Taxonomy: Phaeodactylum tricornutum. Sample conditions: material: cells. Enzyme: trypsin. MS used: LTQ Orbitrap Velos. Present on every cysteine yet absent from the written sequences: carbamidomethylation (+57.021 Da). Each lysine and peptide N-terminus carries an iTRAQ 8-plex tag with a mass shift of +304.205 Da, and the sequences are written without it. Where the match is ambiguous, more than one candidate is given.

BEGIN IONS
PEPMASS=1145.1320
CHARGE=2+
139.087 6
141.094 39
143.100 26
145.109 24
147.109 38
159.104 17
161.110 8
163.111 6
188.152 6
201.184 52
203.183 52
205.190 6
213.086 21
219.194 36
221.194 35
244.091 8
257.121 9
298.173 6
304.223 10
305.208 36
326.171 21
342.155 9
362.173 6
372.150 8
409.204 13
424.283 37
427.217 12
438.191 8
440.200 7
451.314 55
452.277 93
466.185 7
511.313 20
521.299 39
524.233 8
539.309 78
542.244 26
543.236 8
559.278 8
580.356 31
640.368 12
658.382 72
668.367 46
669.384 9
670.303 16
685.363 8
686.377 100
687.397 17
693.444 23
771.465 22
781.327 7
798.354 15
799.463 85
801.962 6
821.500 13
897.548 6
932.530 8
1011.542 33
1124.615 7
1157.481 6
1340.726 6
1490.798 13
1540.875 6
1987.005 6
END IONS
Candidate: FSFLPDLTDQQIEK
Assignment confidence: confident, 99%
Bond coverage: 10 of 13; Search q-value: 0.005; Protein: Multifunctional fusion protein (rbcS, Q9TK51); Residues: 8-21; Organism: Phaeodactylum tricornutum; Neutral mass: 2288.249 Da; Specificity: one end was not made by the enzyme; Order taken from the database: P5-D6, T8-Q10
Peak assignments:
686.377	b3
452.277	b1
799.463	b4
539.309	b2
658.382	a3
451.314	y1
668.367	b3-H2O
521.299	b2-H2O
424.283	a1
1011.542	b6
580.356	y2
542.244	int. PDLTD
693.444	y3
771.465	a4
326.171	int. LPD
213.086	int. PD
511.313	a2
670.303	int. PDLTDQ
821.500	y4
1490.798	y10
427.217	int. PDLT
257.121	int. QQ
372.150	int. DQQ
244.091	int. DQ
932.530	y5-NH3
1124.615	b7